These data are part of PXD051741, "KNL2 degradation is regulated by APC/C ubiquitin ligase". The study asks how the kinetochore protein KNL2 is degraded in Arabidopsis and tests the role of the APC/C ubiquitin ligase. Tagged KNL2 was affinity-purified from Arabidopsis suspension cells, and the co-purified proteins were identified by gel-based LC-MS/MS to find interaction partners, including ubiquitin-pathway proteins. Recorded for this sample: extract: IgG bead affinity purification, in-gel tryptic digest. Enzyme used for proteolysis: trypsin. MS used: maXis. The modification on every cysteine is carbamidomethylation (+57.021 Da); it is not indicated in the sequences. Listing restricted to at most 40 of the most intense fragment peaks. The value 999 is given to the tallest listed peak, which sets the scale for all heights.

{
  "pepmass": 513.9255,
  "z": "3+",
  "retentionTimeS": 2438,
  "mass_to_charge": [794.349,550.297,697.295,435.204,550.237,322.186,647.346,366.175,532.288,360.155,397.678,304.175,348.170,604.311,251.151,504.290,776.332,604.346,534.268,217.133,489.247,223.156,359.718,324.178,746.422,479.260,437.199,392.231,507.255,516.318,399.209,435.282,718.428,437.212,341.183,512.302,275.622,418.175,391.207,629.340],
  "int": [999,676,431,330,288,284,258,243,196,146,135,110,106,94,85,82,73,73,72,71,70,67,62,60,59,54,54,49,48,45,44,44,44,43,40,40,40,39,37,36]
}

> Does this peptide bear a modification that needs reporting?
None to report.

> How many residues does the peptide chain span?
The peptide has 13 residues.

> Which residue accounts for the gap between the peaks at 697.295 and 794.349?
Measured gap 97.054 versus residue mass 97.053: a match to proline (P).

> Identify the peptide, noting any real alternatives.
{"AIHLDPVPFDMER": "firm"}

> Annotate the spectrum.
internal IH-CO (223.156); internal IH (251.151); b3-H2O (304.175); b3 (322.186); b6++ (324.178); internal PFD (360.155); internal HLD (366.175); y6++ (397.678); y3-NH3 (418.175); y3 (435.204); internal IHLD (479.260); b5-H2O (532.288); b5 (550.297); b6-H2O (629.340); b6 (647.346); y5 (697.295); a7 (718.428); b7 (746.422); y6-H2O (776.332); y6 (794.349)

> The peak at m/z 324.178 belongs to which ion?
m/z 324.178 corresponds to b6++, i.e. the first 6 residues (AIHLDP), charge 2+.